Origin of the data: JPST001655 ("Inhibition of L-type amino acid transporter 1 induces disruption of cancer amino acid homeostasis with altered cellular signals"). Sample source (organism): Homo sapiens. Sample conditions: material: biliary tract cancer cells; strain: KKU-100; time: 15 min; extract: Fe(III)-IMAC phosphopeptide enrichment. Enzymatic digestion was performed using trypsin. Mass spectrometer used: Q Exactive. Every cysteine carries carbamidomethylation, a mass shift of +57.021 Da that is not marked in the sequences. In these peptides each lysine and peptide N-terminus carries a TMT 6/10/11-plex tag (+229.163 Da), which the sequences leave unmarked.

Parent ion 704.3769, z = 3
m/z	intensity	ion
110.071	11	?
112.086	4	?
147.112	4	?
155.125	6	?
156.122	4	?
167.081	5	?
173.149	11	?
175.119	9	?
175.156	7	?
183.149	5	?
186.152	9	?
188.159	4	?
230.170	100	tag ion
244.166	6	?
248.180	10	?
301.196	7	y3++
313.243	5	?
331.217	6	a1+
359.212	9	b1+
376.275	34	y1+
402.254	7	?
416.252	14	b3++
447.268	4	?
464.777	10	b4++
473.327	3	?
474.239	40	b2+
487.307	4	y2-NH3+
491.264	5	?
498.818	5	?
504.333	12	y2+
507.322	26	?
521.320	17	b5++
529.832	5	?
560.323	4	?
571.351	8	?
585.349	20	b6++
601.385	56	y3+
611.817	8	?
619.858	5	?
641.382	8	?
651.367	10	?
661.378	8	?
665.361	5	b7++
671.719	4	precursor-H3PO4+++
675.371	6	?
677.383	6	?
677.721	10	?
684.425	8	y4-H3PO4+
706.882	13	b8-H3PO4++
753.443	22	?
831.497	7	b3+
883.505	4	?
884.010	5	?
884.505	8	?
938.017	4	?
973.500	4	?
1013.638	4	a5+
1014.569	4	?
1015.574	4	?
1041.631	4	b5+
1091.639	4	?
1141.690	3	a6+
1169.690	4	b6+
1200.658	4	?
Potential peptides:
- EDKPIQCT[+79.9663]PQK [confident, 99%]
Theoretical neutral mass: 2110.1102 Da
Precursor error: -0.6 ppm
Backbone bonds with an ion: 10 of 10
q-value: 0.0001